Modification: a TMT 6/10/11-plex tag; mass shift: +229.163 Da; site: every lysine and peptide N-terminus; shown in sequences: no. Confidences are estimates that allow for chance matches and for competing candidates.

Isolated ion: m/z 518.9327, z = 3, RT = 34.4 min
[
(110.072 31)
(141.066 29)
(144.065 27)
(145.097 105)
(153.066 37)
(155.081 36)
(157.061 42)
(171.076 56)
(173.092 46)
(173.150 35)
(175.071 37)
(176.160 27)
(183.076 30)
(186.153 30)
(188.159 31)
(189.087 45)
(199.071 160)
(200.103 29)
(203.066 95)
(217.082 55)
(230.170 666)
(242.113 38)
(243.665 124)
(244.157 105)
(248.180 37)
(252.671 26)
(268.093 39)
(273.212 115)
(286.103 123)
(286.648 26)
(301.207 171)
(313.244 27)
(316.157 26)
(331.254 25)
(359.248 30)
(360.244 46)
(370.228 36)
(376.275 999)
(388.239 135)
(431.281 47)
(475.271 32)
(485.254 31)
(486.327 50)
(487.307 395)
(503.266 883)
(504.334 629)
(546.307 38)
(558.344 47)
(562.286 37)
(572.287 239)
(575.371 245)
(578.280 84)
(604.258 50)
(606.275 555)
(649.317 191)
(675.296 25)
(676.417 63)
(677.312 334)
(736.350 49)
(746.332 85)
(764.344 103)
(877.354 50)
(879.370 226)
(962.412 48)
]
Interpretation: ASDCASDTAQK (confident)
Modified residues: only the fixed ones
Precursor mass error: +0.1 ppm
Matched intensity: 84%
Bond coverage: 10 of 10
Measured neutral mass: 1553.776 Da
Order taken from the database: none
Fragment ions: y1 376.275, y2 504.334, y2++ 252.671, y3 575.371, y4 676.417, b1 301.207, b2 388.239, b3 503.266, b4 606.275, b5 677.312, b6 764.344, b7 879.370, y1-NH3 359.248, y2-H2O 486.327, y2-NH3 487.307, y2-NH3++ 244.157, y3-NH3 558.344, b2-H2O 370.228, b3-H2O 485.254, b6-H2O 746.332, b8-H2O 962.412, a1 273.212, a2 360.244, a3 475.271, a4 578.280, a5 649.317, a6 736.350, internal TA-CO 145.097, internal TA-H2O 155.081, internal TA 173.092, internal SD-CO 175.071, internal DT-CO 189.087, internal DT-H2O 199.071, internal AQ 200.103, internal SD 203.066, internal DT 217.082, intact tag 230.170

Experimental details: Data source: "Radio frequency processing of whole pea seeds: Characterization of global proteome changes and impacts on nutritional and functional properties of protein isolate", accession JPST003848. Origin (species): Lathyrus oleraceus subsp. oleraceus. The sample: material: seed protein isolate. The digestion used trypsin. Peptides were fragmented with HCD and the spectra were recorded on Q Exactive.